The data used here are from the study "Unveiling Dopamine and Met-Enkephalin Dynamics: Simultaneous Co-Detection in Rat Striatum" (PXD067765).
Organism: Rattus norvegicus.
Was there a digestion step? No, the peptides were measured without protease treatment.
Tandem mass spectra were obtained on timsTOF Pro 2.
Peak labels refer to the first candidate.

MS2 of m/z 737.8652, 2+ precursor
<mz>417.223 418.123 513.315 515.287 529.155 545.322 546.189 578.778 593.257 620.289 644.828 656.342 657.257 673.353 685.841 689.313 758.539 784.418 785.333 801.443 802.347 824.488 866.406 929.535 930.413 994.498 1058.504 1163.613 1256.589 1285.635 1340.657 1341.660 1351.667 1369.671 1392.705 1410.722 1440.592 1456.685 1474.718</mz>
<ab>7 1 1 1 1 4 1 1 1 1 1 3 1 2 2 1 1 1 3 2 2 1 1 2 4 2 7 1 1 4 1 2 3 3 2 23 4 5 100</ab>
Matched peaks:
y4	417.223
y5 +K	545.322
y6 +Q	673.353
y7 +Q	801.443
y8 +K	929.535
y11 +NNQ	1285.635
b3 +[Acetyl]-M[Oxidation]NN	418.123
b4 +Q	546.189
b6 +KQ	802.347
b7 +Q	930.413
b8 +K	1058.504
b10 +PT	1256.589
b11 +L	1369.671
y6-NH3	656.342
y7-NH3	784.418
b4-NH3	529.155
b5-NH3	657.257
b6-NH3	785.333
b7-CH4SO	866.406
b8-CH4SO	994.498
b10-NH3++	620.289
b11-H2O	1351.667
a11	1341.660
precursor	1474.718
internal KQQK	513.315
Candidate: [Acetyl]-M[Oxidation]NNQKQQKPTLS 0.99
Theoretical neutral mass: 1473.7246 Da
Mass error: -5.9 ppm
Bond coverage: 9 of 11
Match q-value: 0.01
Taxon: Rattus norvegicus
Precursor neutral mass: 1473.716 Da
Residues the ladder does not order: P9-T10